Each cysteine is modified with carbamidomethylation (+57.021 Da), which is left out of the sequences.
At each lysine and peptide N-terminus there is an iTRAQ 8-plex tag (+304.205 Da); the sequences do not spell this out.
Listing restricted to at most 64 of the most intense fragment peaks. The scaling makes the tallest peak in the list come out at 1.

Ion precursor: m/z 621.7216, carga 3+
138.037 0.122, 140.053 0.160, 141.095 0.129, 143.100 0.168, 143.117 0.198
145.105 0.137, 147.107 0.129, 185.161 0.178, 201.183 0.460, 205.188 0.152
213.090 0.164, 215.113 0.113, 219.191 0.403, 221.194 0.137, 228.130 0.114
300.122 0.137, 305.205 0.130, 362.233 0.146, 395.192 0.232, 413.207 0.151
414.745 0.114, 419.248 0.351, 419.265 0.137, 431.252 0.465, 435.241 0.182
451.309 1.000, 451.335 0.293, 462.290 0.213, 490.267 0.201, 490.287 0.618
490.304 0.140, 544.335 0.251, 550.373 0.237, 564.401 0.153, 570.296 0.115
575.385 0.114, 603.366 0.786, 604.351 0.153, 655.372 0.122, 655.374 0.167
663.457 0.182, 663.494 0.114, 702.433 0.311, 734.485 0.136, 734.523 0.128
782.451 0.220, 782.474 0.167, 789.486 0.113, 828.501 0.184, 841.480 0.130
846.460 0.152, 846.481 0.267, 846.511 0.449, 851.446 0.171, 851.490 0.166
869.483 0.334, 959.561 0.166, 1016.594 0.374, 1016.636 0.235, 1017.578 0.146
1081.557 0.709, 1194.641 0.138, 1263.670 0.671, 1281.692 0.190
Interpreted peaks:
228.13 → GLG internal
419.25 → b1
451.31 → y1
462.29 → a2
490.29 → b2
564.40 → y2
575.39 → a3
603.37 → b3
702.43 → b4
789.49 → b5
828.50 → b6-H2O
846.51 → b6
959.56 → b7
1016.59 → b8
Sequence: NALVSGLGLLGIK [98%]
Molecular formula: C71[13C]14H151N21[15N]2O22 | Monoisotopic mass: 1862.1814 Da | Bond coverage: 10 of 12 | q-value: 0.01 | Stretches of unproven order: L9-G11

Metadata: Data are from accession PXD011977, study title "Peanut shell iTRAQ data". Source species: Arachis hypogaea. Conditions of this sample: run type: fraction series; material: shell; extract: high-pH reversed-phase peptide fraction; itraq channels: mixed treatment conditions. Peptides were produced with trypsin as the protease. Source instrument: TripleTOF 5600.